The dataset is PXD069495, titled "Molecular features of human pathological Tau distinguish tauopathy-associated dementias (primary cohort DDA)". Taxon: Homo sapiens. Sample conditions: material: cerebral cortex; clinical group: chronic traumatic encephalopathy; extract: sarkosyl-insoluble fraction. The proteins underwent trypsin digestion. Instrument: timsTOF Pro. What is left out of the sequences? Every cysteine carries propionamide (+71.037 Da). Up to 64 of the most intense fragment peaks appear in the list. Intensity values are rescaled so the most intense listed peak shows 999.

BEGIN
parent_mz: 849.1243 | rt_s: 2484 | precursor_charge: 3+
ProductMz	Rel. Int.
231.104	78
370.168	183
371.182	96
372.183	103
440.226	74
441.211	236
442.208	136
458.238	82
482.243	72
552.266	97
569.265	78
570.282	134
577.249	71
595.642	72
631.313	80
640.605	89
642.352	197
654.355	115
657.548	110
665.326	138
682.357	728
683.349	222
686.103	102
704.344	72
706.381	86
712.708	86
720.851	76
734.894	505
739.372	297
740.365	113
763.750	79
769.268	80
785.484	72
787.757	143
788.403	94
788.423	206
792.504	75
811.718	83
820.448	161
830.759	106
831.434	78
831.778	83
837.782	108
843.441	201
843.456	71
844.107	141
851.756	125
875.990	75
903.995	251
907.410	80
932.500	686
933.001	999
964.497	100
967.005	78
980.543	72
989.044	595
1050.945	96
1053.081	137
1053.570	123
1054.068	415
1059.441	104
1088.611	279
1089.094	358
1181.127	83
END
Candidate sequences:
1) SPGQAQLGPQLGQPQPRPPPQGGPR | 0.90
Calculated monoisotopic mass: 2544.3310 Da; Precursor mass error: +7.9 ppm; Matched intensity: 57%; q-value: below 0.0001; Source protein: Synapsin-3 (SYN3, O14994); Residues: 419-443; Taxon: Homo sapiens; Residues whose order the peaks leave open: S1-P2, G3-Q4, P9-Q10, P14-R25
Peak identities: y12++ 642.352, y13++ 706.381, y14++ 734.894, y17++ 903.995, y18++ 932.500, y19++ 989.044, y20++ 1053.081, y21++ 1088.611, y23++ 1181.127, y23+++ 787.757, b4 370.168, b5 441.211, b6 569.265, b7 682.357, b8 739.372, b10 964.497, y8-NH3 788.403, y19-NH3++ 980.543, b7-NH3 665.326, a7 654.355, precursor-NH3+++ 843.441, y18++ iso1 933.001